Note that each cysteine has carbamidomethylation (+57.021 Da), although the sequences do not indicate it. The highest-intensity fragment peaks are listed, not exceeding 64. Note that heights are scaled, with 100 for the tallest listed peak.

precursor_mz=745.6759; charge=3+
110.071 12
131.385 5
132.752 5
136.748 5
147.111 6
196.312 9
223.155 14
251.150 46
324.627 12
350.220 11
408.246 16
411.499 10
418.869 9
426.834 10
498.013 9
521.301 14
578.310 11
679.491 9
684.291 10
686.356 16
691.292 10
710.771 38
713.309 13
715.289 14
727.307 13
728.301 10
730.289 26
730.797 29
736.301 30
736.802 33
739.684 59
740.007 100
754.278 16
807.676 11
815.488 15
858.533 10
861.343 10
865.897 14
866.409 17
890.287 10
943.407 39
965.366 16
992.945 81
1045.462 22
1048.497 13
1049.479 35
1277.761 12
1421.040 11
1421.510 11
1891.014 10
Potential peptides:
#1 HLVHKLSPENDTDEDENDK (99%)
Elemental formula: C92H143N27O38
Theoretical neutral mass: 2234.0087 Da
Bonds covered: 11 of 18
Order taken from the database: H4-L6, P8-E9, D13-D15, E16-D18
Marked peaks:
m/z 110.071: immonium H
m/z 147.111: y1
m/z 223.155: a2
m/z 251.150: b2
m/z 350.220: b3
m/z 408.246: b7^2
m/z 521.301: b9^2
m/z 578.310: b10^2
m/z 686.356: b12^2
m/z 710.771: y12^2
m/z 739.684: precursor-H2O^3
m/z 740.007: precursor-NH3^3
m/z 754.278: y13^2
m/z 815.488: b7
m/z 865.897: b15^2
m/z 943.407: y16^2
m/z 965.366: y8
m/z 992.945: y17^2
m/z 1049.479: y18^2

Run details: Recorded for this sample: run type: standard. Fragmented by HCD. Origin: chemical peptide synthesis.